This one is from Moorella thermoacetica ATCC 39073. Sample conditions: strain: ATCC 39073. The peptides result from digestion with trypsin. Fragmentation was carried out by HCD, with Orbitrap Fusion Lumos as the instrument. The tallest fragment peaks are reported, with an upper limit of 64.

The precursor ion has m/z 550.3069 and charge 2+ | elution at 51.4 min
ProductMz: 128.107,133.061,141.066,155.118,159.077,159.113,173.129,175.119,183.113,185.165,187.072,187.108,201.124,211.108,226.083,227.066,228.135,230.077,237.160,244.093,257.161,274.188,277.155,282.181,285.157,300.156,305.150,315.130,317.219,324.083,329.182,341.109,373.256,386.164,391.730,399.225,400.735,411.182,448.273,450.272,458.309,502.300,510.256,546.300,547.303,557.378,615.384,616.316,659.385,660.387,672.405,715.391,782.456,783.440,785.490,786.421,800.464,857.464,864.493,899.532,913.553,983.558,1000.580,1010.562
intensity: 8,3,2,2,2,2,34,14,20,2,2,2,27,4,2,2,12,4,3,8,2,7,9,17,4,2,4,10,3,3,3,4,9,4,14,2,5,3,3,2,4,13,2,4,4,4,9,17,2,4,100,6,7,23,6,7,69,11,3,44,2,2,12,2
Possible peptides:
#1 GEQIDVALVR (0.99)
PTMs: none
Elemental formula: C47H82N14O16
Theoretical neutral mass: 1098.6033 Da
Precursor error: -3.7 ppm
Explained intensity: 25%
Cleavages seen: 7 of 9
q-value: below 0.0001
Residues the ladder does not order: G1-E2, A7-L8
Explained peaks: 159.08 a2, 175.12 y1, 187.07 b2, 257.16 y2-NH3, 274.19 y2, 315.13 b3, 399.23 int IDVA, 448.27 y8-H2O^2, 458.31 y4, 557.38 y5, 672.41 y6, 785.49 y7, 913.55 y8
Apparently also in the isolation window: VTVQGLEVVR [z=2] - 201.12 b2, 373.26 y3, 502.30 y4, 615.38 y5, 800.46 y7, 899.53 y8, 1000.58 y9